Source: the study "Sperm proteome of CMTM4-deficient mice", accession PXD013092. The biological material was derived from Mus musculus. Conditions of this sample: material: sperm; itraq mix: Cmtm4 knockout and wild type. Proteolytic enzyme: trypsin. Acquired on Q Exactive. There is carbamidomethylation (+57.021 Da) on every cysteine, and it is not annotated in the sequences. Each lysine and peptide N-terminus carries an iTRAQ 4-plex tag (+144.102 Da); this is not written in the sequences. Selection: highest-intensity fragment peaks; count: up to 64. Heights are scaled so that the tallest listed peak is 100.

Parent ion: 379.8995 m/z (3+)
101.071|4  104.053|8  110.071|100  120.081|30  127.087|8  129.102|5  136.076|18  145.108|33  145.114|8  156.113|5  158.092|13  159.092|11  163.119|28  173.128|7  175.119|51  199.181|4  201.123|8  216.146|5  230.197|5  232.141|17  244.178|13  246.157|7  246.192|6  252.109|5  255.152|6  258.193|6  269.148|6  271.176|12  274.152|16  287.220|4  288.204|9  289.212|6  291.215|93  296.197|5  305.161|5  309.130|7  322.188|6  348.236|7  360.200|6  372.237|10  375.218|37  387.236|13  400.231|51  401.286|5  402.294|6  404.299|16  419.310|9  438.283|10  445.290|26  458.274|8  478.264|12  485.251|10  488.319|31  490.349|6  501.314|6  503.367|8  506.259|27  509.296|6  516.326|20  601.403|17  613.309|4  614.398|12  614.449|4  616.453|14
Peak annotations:
110.071,immonium H
145.108,intact tag
158.092,y(1)-NH3
175.119,y(1)
232.141,b(1)
269.148,b(4)²⁺
271.176,y(2)-NH3
288.204,y(2)
322.188,internal-AHL
360.200,b(6)-H2O²⁺
372.237,a(3)
400.231,b(3)
401.286,y(3)
488.319,y(4)
601.403,y(5)
Top hit: SPAHLSLIR
Match probability: 99%
Monoisotopic mass: 1136.6788 Da
Precursor mass error: -1.8 ppm
Protein match: Signal recognition particle subunit SRP72 (Srp72, F8VQC1)
Location: 443-451
Neutral mass: 1136.677 Da
Order taken from the database: P2-A3